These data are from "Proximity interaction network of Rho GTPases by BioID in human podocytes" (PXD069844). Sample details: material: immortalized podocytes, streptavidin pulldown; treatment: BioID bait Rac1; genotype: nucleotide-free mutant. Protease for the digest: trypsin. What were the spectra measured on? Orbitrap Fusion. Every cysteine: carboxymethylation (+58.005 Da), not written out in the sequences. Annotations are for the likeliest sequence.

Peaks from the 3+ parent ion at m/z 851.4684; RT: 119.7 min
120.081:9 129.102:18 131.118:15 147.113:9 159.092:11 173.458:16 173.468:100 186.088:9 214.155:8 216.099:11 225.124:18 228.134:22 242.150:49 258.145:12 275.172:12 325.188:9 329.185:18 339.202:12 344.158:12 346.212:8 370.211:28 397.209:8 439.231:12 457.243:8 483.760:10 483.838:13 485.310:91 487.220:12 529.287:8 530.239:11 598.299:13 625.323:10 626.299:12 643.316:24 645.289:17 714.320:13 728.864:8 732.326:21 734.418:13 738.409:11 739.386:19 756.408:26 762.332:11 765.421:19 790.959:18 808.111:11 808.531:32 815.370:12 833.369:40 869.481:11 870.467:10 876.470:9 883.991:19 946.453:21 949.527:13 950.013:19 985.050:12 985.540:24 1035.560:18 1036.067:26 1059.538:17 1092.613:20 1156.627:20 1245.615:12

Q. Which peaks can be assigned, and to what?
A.
ion	m/z
y1	147.113
y2	275.172
y4	485.310
y7	808.531
y13++	734.418
y14++	790.959
y15++	883.991
y16++	949.527
y17++	985.050
y18++	1035.560
b2	242.150
b3	370.211
y1-H2O	129.102
y2-NH3	258.145
b2-NH3	225.124
a2	214.155
int. PLQ	339.202
immonium W	159.092
y18++ isotope	1036.067

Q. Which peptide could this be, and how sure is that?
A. LQQLTAMWLSDNQSKPLIPLQK [confident, 99%]